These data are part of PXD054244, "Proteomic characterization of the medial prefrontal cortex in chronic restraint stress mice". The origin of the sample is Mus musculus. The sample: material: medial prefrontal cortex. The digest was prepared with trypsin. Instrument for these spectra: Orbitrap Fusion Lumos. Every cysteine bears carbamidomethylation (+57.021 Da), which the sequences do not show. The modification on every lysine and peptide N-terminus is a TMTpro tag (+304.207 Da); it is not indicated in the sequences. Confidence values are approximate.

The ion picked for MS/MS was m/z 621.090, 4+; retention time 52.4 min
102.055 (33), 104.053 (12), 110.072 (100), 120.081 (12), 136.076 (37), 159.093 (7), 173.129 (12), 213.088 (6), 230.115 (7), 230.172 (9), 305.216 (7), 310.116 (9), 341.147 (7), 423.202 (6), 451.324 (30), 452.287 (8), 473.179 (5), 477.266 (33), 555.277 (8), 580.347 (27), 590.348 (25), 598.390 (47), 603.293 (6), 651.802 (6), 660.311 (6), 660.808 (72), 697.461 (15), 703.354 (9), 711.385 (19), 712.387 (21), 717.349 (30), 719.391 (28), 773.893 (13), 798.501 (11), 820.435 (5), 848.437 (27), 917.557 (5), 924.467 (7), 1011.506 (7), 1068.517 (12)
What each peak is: 102.055 is Imm-E, 110.072 is Imm-H, 120.081 is Imm-F, 136.076 is Imm-Y, 305.216 is tag ion, 310.116 is int. GHD, 423.202 is int. GHDL, 451.324 is y1, 473.179 is int. YGHD, 477.266 is b2, 590.348 is b3, 598.390 is y2, 603.293 is b8++, 651.802 is b9-H2O++, 660.808 is b9++, 697.461 is y3, 717.349 is b10++, 719.391 is b4, 773.893 is b11++, 798.501 is y4, 820.435 is a5, 848.437 is b5, 917.557 is y5-H2O, 1011.506 is b6, 1068.517 is b7
Best match: GDLEEYGHDLLHTVFK (99%)
Modifications: only the fixed ones | Molecular formula: C101[13C]14H175N23[15N]4O33 | Intensity explained: 78% | Cleavages seen: 14 of 15 | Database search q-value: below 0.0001 | Protein match: Nicotinamide phosphoribosyltransferase (Nampt, Q99KQ4) | Residues: 448-463 | Organism: Mus musculus